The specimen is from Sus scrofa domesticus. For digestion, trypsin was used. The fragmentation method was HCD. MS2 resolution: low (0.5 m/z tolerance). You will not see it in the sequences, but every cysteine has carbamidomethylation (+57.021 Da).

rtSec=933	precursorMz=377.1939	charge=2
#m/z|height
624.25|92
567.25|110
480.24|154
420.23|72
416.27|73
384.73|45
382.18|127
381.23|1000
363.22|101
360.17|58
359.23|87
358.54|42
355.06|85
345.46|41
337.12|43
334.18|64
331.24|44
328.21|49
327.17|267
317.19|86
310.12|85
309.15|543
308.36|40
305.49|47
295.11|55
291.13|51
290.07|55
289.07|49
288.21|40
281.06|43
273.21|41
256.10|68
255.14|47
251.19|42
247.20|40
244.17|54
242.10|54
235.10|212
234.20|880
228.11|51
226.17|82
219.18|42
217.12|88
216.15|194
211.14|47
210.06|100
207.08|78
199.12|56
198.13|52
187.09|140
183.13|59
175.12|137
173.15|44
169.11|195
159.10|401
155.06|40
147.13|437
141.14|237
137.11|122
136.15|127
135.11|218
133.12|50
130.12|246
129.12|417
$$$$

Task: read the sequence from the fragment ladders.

With a charge of 2+, the precursor at m/z 377.1939 amounts to 752.373 Da as a neutral molecule.

y fragments, read from the C-terminus, starting with one water and one proton (19.018):
y1 147.13: +128.11 = K/Q
y2 234.20: +87.07 = S
y3 381.23: +147.03 = F
y4 480.24: +99.01 = V
y5 567.25: +87.01 = S
y6 624.25: +57.00 = G
Subtract the last y ion from the whole peptide (MH+): 129.13 = E

The peptide matched here is EGSVFSK; its mass is calculated as 752.370 Da. The masses do not tell K from Q, so that choice is not read from the ladders.

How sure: confident
Explained peaks:
- y1, 147.13
- y2, 234.20
- y3, 381.23
- y4, 480.24
- y5, 567.25
- y6, 624.25
- b2, 187.09
- y1-H2O, 129.12
- y2-H2O, 216.15
- y3-H2O, 363.22
- b2-H2O, 169.11
- b3-H2O, 256.10
- a2, 159.10
- y3 iso1, 382.18